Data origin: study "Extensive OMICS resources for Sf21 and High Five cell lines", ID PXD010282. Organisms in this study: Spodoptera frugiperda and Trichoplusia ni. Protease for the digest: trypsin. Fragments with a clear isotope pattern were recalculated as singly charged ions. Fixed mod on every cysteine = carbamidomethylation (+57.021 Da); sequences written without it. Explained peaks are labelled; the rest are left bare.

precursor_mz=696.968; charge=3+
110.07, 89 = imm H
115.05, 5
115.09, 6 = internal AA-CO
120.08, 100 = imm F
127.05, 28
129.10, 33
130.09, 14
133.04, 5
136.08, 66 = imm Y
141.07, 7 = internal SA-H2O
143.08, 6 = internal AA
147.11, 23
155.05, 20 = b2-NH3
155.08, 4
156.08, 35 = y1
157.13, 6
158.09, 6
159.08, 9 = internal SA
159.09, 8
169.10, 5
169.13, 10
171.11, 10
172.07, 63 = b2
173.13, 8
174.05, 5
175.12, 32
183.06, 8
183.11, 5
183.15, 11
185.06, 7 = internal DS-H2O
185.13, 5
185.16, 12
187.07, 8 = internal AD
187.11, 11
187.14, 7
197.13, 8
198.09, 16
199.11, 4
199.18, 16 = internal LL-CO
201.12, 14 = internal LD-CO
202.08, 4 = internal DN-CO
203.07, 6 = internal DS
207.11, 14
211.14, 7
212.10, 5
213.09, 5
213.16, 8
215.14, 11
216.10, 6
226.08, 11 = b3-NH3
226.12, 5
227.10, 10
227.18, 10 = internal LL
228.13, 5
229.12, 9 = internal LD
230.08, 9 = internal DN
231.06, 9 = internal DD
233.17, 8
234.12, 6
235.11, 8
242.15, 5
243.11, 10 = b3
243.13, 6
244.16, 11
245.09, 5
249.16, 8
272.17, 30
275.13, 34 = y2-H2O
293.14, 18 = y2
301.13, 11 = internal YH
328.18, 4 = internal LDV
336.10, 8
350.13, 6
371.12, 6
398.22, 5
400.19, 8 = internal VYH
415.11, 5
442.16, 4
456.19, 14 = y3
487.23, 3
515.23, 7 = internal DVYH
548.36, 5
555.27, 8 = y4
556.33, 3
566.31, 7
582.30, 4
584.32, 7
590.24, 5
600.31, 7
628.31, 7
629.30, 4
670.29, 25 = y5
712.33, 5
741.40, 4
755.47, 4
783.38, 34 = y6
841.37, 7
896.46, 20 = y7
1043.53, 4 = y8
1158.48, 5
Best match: GNADDDSAADNFLLDVYHH
Reliability: very strong
Other contenders: n/a
Modifications: none | Intensity explained: 56% | Bond coverage: 10 of 18 | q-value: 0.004 | Specificity: one end was not made by the enzyme | Order taken from the database: G1-N2, D4-N11